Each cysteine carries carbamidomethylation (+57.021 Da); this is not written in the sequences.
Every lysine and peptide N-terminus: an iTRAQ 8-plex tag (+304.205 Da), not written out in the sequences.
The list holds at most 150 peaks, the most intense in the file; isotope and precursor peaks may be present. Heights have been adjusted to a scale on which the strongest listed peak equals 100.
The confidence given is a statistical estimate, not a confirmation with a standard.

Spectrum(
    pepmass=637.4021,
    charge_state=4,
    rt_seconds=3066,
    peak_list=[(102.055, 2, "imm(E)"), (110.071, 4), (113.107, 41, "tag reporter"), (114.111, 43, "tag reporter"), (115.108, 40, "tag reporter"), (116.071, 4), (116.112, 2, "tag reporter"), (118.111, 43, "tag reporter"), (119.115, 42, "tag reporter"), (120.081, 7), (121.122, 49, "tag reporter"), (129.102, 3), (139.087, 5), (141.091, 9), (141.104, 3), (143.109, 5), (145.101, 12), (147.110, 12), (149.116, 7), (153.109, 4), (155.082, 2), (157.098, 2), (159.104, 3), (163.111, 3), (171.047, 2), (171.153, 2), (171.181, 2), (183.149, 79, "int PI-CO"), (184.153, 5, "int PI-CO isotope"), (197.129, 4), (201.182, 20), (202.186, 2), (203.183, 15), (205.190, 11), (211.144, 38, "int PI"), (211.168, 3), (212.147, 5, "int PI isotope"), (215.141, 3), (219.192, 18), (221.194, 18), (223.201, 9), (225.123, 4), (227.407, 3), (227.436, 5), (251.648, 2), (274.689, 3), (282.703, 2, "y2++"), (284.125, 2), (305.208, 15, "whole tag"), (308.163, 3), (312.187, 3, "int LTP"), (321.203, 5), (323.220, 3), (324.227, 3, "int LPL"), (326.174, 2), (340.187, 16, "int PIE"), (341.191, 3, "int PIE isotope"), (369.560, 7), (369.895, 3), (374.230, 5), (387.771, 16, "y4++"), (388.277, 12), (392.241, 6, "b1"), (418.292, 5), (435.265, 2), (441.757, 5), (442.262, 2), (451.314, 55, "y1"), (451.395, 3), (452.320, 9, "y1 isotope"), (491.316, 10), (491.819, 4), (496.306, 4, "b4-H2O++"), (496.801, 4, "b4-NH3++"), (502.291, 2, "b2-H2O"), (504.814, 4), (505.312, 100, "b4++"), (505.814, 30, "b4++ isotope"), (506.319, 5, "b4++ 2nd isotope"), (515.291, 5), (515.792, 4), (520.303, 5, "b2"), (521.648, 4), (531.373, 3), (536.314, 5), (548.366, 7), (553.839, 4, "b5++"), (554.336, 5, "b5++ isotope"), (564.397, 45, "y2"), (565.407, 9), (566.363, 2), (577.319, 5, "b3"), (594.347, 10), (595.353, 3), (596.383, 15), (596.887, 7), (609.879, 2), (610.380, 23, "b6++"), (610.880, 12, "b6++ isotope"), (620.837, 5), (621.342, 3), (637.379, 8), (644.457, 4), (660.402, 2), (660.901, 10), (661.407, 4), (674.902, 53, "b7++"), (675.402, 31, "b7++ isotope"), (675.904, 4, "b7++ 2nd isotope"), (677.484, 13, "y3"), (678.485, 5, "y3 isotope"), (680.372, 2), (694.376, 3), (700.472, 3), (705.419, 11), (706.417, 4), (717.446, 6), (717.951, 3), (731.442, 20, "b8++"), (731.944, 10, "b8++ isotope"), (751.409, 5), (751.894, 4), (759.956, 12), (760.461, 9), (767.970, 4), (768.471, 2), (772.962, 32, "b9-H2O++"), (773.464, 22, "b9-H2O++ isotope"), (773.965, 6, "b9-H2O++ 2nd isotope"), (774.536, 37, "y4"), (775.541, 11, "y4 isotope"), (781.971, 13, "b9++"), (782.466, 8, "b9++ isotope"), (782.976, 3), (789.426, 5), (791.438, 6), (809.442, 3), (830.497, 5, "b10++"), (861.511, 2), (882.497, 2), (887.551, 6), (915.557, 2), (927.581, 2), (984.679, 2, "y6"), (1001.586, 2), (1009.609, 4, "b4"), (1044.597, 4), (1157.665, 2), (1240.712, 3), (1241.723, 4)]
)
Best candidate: SQGKPIELTPLPLLK
Reliability: high, 99%
Competing matches: none
Monoisotopic mass: 2545.5975 Da
Cleavages seen: 14 of 14
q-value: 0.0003
Source protein: Serine/threonine-protein phosphatase 2A 56 kDa regulatory subunit (PPP2R5E, A0A452G2S7)
Residues: 38-52
Neutral mass: 2545.579 Da
Residues the ladder does not order: none

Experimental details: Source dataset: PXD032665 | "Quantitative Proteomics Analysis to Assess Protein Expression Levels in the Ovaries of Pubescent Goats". Source species: Capra hircus. The sample: strain: Anhui white goat; material: ovary; itraq mix: prepubertal and pubertal ovaries. The enzyme used for digestion was trypsin. Instrument | Q Exactive HF.